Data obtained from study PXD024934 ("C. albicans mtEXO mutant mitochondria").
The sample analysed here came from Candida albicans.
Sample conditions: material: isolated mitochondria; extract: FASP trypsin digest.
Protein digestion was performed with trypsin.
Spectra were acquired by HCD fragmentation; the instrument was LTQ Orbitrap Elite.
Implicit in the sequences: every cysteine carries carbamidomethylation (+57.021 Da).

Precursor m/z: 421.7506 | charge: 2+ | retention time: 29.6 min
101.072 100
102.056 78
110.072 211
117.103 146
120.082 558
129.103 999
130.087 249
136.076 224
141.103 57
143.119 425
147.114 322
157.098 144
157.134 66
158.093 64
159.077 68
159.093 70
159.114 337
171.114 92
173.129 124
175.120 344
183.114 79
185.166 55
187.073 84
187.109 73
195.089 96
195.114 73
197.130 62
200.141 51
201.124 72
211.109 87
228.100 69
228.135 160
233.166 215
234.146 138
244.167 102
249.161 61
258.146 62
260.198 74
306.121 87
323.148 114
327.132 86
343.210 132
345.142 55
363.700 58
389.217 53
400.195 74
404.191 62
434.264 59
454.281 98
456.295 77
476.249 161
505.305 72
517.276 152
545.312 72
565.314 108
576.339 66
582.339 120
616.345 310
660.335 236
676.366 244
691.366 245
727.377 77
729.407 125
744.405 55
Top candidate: LFQGHIK
How sure: 99%
Molecular formula: C40H63N11O9
Monoisotopic mass: 841.4810 Da
Bond coverage: 5 of 6
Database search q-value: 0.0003
From protein: NADH dehydrogenase (Ubiquinone) complex I, assembly factor 6 (NDU1, A0A1D8PJ15)
Organism: Candida albicans
Matched peaks: y1 = 147.114, y2 = 260.198, y4 = 454.281, y5 = 582.339, y6 = 729.407, b3 = 389.217, y1-18 = 129.103, y1-17 = 130.087, y5-17 = 565.314, a2 = 233.166, QGH internal = 323.148, immonium Q = 101.072, immonium H = 110.072, immonium F = 120.082